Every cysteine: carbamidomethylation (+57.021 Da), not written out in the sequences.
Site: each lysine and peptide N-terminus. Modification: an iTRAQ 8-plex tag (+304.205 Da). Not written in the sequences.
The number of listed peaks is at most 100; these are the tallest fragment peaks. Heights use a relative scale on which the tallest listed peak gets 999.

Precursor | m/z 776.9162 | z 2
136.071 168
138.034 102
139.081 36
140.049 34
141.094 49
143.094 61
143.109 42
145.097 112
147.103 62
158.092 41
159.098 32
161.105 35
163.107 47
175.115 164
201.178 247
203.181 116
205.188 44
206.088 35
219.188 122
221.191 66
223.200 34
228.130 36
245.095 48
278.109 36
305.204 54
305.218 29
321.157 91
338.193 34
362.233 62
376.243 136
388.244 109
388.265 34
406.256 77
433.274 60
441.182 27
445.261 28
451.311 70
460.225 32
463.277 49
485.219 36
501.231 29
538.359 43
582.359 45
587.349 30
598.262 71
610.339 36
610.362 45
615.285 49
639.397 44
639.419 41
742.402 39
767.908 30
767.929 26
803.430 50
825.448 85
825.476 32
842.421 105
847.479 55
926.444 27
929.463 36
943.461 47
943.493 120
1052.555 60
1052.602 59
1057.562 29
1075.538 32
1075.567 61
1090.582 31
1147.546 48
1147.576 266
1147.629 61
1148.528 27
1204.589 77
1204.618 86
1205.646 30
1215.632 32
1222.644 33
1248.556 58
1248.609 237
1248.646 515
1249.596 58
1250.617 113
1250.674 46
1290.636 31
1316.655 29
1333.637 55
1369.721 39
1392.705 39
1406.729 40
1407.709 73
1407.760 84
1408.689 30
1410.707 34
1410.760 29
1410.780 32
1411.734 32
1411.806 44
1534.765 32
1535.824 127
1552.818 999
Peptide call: TGFTGGLNYYR
How sure: strong
PTMs: only the fixed ones
Monoisotopic mass: 1551.7988 Da
Precursor mass error: +12.2 ppm
Intensity explained: 14%
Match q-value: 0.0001
Order taken from the database: none
Assignments: y1-NH3 = 158.092; y1 = 175.115; y2-NH3 = 321.157; b1 = 406.256; b2-H2O = 445.261; b2 = 463.277; a3 = 582.359; y4-NH3 = 598.262; b3 = 610.339; y4 = 615.285; precursor-H2O^2 = 767.908; b6 = 825.448; y7 = 842.421; y8-NH3 = 926.444; y8 = 943.461; b8 = 1052.555; y10 = 1147.546; b9 = 1215.632

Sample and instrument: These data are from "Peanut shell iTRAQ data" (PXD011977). Derived from Arachis hypogaea. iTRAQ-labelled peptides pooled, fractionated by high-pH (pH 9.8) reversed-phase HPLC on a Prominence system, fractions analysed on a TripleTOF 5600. Digestion enzyme: trypsin. Instrument | TripleTOF 5600.